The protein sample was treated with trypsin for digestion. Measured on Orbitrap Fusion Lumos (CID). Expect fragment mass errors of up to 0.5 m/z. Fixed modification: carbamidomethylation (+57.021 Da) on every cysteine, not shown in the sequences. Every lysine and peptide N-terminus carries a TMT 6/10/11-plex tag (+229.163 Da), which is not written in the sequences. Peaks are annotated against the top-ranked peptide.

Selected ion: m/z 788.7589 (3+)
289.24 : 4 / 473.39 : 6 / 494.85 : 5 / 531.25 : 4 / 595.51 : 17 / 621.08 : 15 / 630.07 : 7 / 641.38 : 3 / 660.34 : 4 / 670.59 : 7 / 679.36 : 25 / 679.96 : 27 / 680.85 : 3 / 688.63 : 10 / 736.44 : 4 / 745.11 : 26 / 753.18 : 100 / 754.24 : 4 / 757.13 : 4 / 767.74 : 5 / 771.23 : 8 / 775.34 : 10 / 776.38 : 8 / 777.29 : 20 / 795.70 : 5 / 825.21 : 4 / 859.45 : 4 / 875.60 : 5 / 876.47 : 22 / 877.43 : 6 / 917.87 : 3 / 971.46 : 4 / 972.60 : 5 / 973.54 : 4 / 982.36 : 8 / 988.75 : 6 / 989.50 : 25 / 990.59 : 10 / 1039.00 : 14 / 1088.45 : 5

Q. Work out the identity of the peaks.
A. y(2) +NR (289.24), y(4) +EL (531.25), y(5) +E (660.34), y(6) +D (775.34), y(7) +T (876.47), y(8) +L (989.50), b(4) (641.38), b(6) +SF (875.60), b(7) +L (988.75), b(9)²⁺ +NS (595.51), b(11)²⁺ +SV (688.63), b(12)²⁺ +L (745.11), b(13)²⁺ +T (795.70), b(17)²⁺ (1039.00), y(7)-NH3 (859.45), y(8)-NH3 (972.60), b(10)-H2O²⁺ (630.07), b(11)-H2O²⁺ (679.36), y(7) iso1 (877.43), y(8)-NH3 iso1 (973.54), y(8) iso1 (990.59)

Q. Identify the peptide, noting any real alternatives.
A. VLQASFLNSSVLTDEELNR (0.99)

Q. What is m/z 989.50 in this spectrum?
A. That's y(8) at m/z 989.50, in other words the last 8 residues (LTDEELNR), charge 1+.